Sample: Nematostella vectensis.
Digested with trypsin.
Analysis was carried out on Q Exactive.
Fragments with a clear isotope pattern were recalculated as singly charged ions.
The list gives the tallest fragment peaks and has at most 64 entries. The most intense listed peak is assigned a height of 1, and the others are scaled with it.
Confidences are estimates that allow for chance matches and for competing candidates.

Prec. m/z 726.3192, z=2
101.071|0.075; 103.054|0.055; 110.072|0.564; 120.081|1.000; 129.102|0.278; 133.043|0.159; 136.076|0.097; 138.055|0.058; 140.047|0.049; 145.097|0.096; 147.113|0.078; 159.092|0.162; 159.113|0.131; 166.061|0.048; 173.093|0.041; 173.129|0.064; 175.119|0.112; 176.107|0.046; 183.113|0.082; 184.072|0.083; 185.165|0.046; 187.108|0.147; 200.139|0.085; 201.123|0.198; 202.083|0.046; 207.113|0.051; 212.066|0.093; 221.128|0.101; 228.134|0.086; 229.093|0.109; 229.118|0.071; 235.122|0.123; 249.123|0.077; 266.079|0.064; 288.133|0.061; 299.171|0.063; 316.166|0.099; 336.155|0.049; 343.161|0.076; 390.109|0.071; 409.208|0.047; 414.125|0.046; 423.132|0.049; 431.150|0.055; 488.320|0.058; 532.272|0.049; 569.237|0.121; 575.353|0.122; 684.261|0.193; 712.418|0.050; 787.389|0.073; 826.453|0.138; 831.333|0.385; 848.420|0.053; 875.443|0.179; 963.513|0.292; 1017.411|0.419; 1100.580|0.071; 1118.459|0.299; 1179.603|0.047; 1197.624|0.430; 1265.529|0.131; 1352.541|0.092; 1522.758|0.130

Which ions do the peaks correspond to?
120.08 (immonium F) | 129.10 (y1-18) | 133.04 (immonium C(cam)) | 147.11 (y1) | 159.09 (immonium W) | 159.11 (a2) | 187.11 (b2) | 316.17 (b3-18) | 336.16 (SFT internal) | 409.21 (y3) | 423.13 (FDC[Carbamidomethyl] internal) | 569.24 (y4) | 684.26 (y5) | 831.33 (y6) | 1017.41 (y7) | 1118.46 (y8) | 1265.53 (y9)

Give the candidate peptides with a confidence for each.
VSFTWFDC[Carbamidomethyl]FDK
Certainty: almost certain
Lower-ranked matches: none in contention

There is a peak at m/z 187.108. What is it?
At m/z 187.108: b2, corresponding to the first 2 residues (VS), charge 1+.

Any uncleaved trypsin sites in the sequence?
The peptide contains none.

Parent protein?
BRO1 domain-containing protein (NEMVEDRAFT_v1g181204, A7RRP2), residues 89 to 99.